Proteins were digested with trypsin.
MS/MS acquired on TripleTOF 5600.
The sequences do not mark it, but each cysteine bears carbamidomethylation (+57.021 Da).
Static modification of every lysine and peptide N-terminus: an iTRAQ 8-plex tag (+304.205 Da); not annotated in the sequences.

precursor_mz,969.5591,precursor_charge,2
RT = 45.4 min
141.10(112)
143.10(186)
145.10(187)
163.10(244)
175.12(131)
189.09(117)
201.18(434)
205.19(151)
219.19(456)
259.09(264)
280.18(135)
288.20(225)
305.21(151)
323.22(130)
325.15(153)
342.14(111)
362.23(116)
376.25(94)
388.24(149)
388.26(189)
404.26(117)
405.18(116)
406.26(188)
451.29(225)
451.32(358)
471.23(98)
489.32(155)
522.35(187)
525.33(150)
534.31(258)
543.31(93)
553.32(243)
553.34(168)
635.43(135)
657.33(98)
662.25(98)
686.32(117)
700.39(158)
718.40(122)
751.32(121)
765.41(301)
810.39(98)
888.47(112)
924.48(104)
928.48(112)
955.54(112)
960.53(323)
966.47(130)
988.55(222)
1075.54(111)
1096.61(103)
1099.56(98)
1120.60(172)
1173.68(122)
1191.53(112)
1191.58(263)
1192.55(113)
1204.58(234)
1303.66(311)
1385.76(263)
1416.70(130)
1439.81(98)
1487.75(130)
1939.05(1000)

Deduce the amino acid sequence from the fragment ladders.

Precursor (2+) at m/z 969.5591: neutral mass 1937.104 Da.

In the y series, reading runs from the C-terminus and begins at water plus a proton (19.018):
y1 451.32: +432.30 = K(+304.21)
y2 522.35: +71.03 = A
y3 635.43: +113.08 = L/I
y(n) 1173.68: +538.25 = unidentified residues
y(n) 1385.76: +212.08 = a gap consistent with D + P
Delta (MH+ - last y): 552.35 = unidentified residues

b fragments, read from the N-terminus, starting with one proton (1.007):
b1 406.26: +405.25 = T with the terminal +304.21
b2 553.34: +147.08 = F
b4 765.41: +212.07 = a gap consistent with D + P
b5 928.48: +163.07 = Y
b6 1075.54: +147.06 = F
b7 1204.58: +129.04 = E
b8 1303.66: +99.08 = V
End of the b ladder to MH+ - H2O: 616.44 = unidentified residues

Combined: TF[212.07 Da]YFEVLAK. These steps give only the mass of each gap. Any L could be I.

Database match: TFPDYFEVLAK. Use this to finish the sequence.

PD accounts for the 212.07 gap (calc. 212.080).
The peptide's calculated mass is 1937.076 Da.

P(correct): 0.99
Fragment assignments:
451.32,y1
522.35,y2
635.43,y3
1173.68,y7
1385.76,y9
406.26,b1
553.34,b2
765.41,b4
928.48,b5
1075.54,b6
1204.58,b7
1303.66,b8
1487.75,b10
525.33,a2
960.53,p-H2O++
751.32,internal-PDYFEV